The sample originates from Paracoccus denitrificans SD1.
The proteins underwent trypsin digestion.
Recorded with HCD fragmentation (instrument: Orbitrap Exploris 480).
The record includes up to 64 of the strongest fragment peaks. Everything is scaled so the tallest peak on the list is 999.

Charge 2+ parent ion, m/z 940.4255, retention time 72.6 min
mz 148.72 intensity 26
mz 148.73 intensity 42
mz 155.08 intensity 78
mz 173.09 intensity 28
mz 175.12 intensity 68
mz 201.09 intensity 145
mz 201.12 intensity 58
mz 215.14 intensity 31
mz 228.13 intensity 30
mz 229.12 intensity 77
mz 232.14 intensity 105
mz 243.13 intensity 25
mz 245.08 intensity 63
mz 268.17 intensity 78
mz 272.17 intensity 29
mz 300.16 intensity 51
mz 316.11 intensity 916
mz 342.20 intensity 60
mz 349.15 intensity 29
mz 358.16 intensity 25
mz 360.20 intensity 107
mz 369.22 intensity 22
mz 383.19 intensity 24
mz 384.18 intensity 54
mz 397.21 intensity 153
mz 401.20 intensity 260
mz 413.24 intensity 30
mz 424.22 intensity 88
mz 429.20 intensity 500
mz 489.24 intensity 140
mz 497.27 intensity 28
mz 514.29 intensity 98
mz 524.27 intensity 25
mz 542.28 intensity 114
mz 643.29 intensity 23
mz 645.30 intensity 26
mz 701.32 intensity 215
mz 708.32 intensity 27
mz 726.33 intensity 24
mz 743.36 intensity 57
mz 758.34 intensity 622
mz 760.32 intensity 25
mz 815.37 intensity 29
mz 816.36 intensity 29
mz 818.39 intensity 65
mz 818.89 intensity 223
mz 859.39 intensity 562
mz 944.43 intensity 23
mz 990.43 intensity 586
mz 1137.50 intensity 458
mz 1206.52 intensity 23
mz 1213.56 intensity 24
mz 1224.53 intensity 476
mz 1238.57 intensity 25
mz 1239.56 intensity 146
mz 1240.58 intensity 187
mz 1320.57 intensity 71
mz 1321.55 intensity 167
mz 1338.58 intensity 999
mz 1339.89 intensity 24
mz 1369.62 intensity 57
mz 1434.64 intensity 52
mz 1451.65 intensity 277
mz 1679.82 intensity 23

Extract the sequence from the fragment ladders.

Precursor neutral mass is 1878.836 Da (m/z 940.4255, charge state 2+).

y ladder, read from the C-terminal end, beginning with water plus a proton (19.018):
y1 175.12: +156.10 = R
y2 232.14: +57.02 = G
y3 360.20: +128.06 = Q
y4 489.24: +129.04 = E
y6 701.32: +212.08 = perhaps D + P (order unknown)
y7 758.34: +57.02 = G
y8 859.39: +101.05 = T
y9 990.43: +131.04 = M
y10 1137.50: +147.07 = F
y11 1224.53: +87.03 = S
y12 1338.58: +114.05 = N
y13 1451.65: +113.07 = L/I
Going from the last y ion to the whole peptide (MH+): 428.19 = a stretch that the mass alone does not identify

We read the b series from the N-terminus, starting from a proton (1.007):
b2 201.09: +200.08 = perhaps A + E (order unknown)
b3 316.11: +115.02 = D
b4 429.20: +113.09 = L/I
b5 542.28: +113.08 = L/I
b7 743.36: +201.08 = perhaps N + S (order unknown)

The steps fix [200.08]DLLNSFMTG[212.08]EQGR, where a mass stands for residues that they leave open. L = Leu or Ile.

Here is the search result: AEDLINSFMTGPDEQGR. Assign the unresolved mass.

200.08 Da is AE, whose residues add up to 200.080.
212.08 Da is PD, whose residues add up to 212.080.
Its calculated mass is 1878.842 Da, and the precursor gives 1878.836.

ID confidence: 99%
Peak labels: 155.08 is int GP, 173.09 is a2+, 175.12 is y1+, 201.09 is b2+, 201.12 is int DL-CO, 228.13 is int IN, 229.12 is int DL, 232.14 is y2+, 245.08 is int ED, 316.11 is b3+, 342.20 is int DLI, 349.15 is int NSF, 358.16 is int EDL, 360.20 is y3+, 401.20 is a4+, 429.20 is b4+, 489.24 is y4+, 514.29 is a5+, 524.27 is b5-H2O+, 542.28 is b5+, 701.32 is y6+, 726.33 is y13++, 743.36 is b7+, 758.34 is y7+, 859.39 is y8+, 990.43 is y9+, 1137.50 is y10+, 1206.52 is y11-H2O+, 1224.53 is y11+, 1320.57 is y12-H2O+, 1321.55 is y12-NH3+, 1338.58 is y12+, 1434.64 is y13-NH3+, 1451.65 is y13+